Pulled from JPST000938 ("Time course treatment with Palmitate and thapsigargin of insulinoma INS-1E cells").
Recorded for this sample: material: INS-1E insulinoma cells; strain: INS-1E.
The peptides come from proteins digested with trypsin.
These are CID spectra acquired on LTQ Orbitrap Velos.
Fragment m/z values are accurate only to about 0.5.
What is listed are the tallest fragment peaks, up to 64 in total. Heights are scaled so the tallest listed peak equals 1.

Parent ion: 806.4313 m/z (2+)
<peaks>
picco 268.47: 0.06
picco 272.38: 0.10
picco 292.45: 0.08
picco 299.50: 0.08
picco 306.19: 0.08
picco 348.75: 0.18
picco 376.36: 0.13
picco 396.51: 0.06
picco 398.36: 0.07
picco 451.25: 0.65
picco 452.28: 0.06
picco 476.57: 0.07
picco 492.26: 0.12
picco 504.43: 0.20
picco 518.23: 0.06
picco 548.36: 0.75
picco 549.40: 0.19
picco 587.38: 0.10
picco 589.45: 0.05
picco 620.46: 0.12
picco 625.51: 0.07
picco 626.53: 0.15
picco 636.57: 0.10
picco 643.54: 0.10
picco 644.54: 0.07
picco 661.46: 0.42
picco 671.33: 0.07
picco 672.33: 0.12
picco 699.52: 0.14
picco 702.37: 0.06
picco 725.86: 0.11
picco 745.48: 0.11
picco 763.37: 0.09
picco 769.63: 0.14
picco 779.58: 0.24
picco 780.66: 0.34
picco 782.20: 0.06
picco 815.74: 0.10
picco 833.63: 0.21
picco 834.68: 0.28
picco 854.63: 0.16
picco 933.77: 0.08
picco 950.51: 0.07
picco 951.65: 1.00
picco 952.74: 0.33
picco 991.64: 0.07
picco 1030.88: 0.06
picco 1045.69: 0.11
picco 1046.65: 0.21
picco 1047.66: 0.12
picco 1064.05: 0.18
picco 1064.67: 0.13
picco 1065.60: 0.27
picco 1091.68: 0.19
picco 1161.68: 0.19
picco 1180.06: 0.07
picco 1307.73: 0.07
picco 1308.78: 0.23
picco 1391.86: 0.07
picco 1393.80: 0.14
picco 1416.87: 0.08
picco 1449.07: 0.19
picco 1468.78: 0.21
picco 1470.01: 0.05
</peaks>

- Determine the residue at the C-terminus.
  The residue is lysine (K).

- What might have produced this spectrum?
  (+304.21)-AQC(+57.02)DGDIPK(+304.21)
Estimated confidence: almost certain

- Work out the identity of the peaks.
  951.65  b6
548.36  y2
451.25  y1
661.46  y3
952.74  b6 iso1
779.58  b4
833.63  y5
1046.65  b7-H2O
504.43  b2
549.40  y2 iso1
1161.68  b8
1091.68  y7-NH3
376.36  b1
1064.67  b7
643.54  y3-H2O
636.57  a3
476.57  a2
452.28  y1 iso1

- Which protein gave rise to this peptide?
  A-kinase anchoring protein 9 (Akap9, A0A0G2K548, Rattus norvegicus), residues 25 to 33.